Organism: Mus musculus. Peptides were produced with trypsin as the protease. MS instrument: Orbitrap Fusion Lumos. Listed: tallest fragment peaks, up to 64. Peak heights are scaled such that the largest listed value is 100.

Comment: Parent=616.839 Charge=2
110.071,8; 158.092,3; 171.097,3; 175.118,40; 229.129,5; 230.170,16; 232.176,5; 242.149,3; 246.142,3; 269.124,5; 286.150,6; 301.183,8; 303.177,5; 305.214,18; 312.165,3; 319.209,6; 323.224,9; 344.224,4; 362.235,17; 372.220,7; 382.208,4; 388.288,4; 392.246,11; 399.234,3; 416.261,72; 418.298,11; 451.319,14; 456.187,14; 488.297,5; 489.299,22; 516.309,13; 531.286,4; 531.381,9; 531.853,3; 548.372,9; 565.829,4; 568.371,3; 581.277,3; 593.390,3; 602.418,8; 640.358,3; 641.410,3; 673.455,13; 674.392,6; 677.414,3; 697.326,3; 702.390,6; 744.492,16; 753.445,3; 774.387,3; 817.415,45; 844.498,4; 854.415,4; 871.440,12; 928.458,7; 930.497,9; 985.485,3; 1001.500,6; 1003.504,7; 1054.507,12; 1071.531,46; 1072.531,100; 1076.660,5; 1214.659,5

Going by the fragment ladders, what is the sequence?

In neutral form, the 2+ precursor at m/z 616.839 has a mass of 1231.663 Da.

Here is the y series, read from the C-terminus and starting from water plus a proton (19.018):
y1 175.118: +156.100 = R
y2 303.177: +128.059 = Q
y3 416.261: +113.084 = L/I
y4 531.286: +115.025 = D
y6 774.387: +243.101 = possibly D + Q, or E + N, or G + W
y7 871.440: +97.053 = P
What is left from the last y ion to MH+: 361.23 = G with the terminal +304.21

b ions: N-terminus first, starting mass one proton (1.007):
b1 362.235: +361.228 = G with the terminal +304.21
b3 516.309: +154.074 = possibly G + P
b4 702.390: +186.081 = W
b5 817.415: +115.025 = D
b6 930.497: +113.082 = L/I
Step from the last b ion to MH+ less water: 284.16 = possibly Q + R

The complement of y 774.387 lies 57.02 from b 516.309: G

Sequence matched: [TMTpro]-GPGWDLQR (theoretical mass 1231.663 Da). The ladders do not distinguish L from I.

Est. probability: 99%
Assigned peaks:
416.261 → y3
817.415 → b5
175.118 → y1
305.214 → whole tag
362.235 → b1
456.187 → int(PGWD)
516.309 → b3
871.440 → y7
930.497 → b6
286.150 → y2-NH3
702.390 → b4
674.392 → a4
303.177 → y2
854.415 → y7-NH3
531.286 → y4
158.092 → y1-NH3
697.326 → int(PGWDLQ)
774.387 → y6
399.234 → y3-NH3